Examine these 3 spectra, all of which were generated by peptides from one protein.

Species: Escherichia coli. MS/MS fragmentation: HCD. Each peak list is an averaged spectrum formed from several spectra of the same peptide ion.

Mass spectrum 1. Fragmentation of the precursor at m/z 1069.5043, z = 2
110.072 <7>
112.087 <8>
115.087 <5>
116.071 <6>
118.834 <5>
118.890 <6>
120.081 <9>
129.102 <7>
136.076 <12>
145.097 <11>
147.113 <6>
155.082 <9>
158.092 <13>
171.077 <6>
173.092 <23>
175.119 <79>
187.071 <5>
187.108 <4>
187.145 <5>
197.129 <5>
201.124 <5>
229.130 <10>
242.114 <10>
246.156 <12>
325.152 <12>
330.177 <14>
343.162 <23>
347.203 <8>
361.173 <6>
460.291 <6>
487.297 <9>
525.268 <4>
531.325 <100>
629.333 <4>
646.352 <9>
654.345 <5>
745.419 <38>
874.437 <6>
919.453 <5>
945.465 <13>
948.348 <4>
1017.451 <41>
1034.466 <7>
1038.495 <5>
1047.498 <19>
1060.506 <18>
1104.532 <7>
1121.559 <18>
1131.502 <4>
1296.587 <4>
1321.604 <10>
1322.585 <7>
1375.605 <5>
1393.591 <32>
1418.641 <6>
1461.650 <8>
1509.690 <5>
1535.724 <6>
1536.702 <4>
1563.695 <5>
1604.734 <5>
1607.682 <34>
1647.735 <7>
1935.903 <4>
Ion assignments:
175.119,y1 +R
246.156,y2 +A
347.203,y3 +T
460.291,y4 +L
531.325,y5 +A
646.352,y6 +D
745.419,y7 +V
1121.559,y10 +NFD
173.092,b2 +AT
361.173,b4 +ST
1017.451,b10
1131.502,b11 +N
1393.591,b13 +FD
1607.682,b15 +VD
158.092,y1-NH3
229.130,y2-NH3
330.177,y3-NH3
1104.532,y10-NH3
1647.735,y15-NH3
155.082,b2-H2O
242.114,b3-H2O
343.162,b4-H2O
145.097,a2
1060.506,precursor-H2O^2+
187.071,int DA
187.108,int SV
201.124,int IS
112.087,immonium R-NH3
120.081,immonium F
136.076,immonium Y
Candidates:
#1 ATSTISVGYDNFDVDALTAR plus a sodium ion in place of a proton (+21.982 Da), site not determined - 99%

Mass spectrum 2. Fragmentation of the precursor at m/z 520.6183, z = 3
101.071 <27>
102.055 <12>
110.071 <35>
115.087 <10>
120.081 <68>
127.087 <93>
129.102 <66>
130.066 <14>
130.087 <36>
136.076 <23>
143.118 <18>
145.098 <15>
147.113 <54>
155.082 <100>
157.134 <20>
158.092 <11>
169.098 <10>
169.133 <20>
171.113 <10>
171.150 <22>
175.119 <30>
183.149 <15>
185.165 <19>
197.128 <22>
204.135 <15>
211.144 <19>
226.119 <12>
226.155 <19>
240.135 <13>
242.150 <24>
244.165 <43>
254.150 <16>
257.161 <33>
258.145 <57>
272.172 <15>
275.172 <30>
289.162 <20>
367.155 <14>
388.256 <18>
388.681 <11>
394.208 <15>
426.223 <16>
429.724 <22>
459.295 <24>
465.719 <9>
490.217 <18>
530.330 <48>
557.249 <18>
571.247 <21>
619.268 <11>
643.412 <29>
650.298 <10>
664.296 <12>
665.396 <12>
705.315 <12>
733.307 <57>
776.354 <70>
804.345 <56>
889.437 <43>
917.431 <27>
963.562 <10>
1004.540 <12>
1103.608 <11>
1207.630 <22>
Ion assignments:
147.113,y1 +K
275.172,y2 +Q
388.256,y3 +L
459.295,y4 +A
530.330,y5 +A
643.412,y6 +I
1207.630,y11
155.082,b2 +GP
254.150,b3 +V
619.268,b6 +VDE[Cation:Na]
733.307,b7 +N
804.345,b8 +A
917.431,b9 +L
129.102,y1-H2O
130.087,y1-NH3
257.161,y2-H2O
258.145,y2-NH3
127.087,a2
226.155,a3
705.315,a7
776.354,a8
889.437,a9
169.133,int PV-CO
197.128,int PV
242.150,int LQ
101.071,immonium Q
Candidates:
#1 GPVVDENALIAALQK plus a sodium ion in place of a proton (+21.982 Da), site not determined - 99%

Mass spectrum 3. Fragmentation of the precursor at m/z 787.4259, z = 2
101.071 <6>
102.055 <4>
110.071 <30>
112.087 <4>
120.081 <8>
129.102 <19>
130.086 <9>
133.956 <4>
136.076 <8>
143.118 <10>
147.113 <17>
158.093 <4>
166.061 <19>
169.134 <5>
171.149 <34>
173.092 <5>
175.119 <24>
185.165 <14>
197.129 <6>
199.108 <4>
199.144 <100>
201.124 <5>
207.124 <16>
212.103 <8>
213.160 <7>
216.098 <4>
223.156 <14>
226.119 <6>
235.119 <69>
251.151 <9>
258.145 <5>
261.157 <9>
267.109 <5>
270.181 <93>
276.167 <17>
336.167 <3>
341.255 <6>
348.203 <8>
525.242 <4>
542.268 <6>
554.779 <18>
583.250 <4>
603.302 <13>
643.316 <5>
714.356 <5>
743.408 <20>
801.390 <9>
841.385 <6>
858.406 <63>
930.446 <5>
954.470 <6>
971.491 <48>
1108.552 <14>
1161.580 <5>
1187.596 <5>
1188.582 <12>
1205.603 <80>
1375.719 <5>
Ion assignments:
175.119,y1 +R
276.167,y2 +T
542.268,y4 +HE
643.316,y5 +T
714.356,y6 +A
801.390,y7 +S
858.406,y8 +G
971.491,y9 +I
1108.552,y10 +H
554.779,y10^2+
1205.603,y11 +P
603.302,y11^2+
1375.719,y13 +AV
199.144,b2 +VV
270.181,b3 +A
158.093,y1-NH3
525.242,y4-NH3
841.385,y8-NH3
954.470,y9-NH3
1187.596,y11-H2O
1188.582,y11-NH3
171.149,a2
169.134,int VP-CO
173.092,int AT
197.129,int VP
207.124,int PH-CO
216.098,int GSA
223.156,int HI-CO
235.119,int PH
251.151,int HI
258.145,int IGS
267.109,int HE
348.203,int PHI
102.055,immonium E
110.071,immonium H
112.087,immonium R-NH3
Candidates:
#1 VVAVPHIGSATHETR - 99%

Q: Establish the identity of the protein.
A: Glyoxylate/hydroxypyruvate reductase B (ghrB, P37666).

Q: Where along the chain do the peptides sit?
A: ATSTISVGYDNFDVDALTAR (69-88), GPVVDENALIAALQK (238-252), VVAVPHIGSATHETR (280-294).

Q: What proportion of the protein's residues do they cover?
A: Out of 324 residues, 50; that is 15%.